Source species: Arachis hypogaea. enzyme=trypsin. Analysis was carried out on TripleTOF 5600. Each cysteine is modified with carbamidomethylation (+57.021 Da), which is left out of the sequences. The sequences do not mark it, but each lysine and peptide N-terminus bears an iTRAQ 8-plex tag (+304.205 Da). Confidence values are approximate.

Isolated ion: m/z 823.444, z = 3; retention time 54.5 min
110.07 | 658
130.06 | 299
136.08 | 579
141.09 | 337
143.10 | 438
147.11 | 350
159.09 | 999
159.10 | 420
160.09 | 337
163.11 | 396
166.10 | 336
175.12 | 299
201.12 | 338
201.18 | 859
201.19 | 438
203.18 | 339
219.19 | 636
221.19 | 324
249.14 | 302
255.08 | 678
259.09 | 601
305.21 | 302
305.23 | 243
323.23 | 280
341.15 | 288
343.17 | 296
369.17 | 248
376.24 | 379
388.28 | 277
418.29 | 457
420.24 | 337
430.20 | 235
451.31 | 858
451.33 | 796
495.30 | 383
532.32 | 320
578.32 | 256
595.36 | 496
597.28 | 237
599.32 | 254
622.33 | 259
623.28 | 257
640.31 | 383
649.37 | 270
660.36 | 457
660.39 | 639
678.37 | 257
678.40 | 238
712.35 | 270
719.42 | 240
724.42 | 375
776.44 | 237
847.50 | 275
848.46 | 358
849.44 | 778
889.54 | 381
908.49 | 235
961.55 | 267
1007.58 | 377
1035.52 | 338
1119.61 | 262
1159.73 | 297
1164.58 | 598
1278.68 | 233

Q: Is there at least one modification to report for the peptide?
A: No modification to report.

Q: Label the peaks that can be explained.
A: 451.31 [y1]; 595.36 [y3]; 724.42 [y4]; 376.24 [b1]; 622.33 [b3]; 849.44 [b5]; 1035.52 [b6]; 1164.58 [b7]; 159.09 [immonium W]

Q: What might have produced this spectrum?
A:
1. AMDLNWELLAPWEGSK | very strong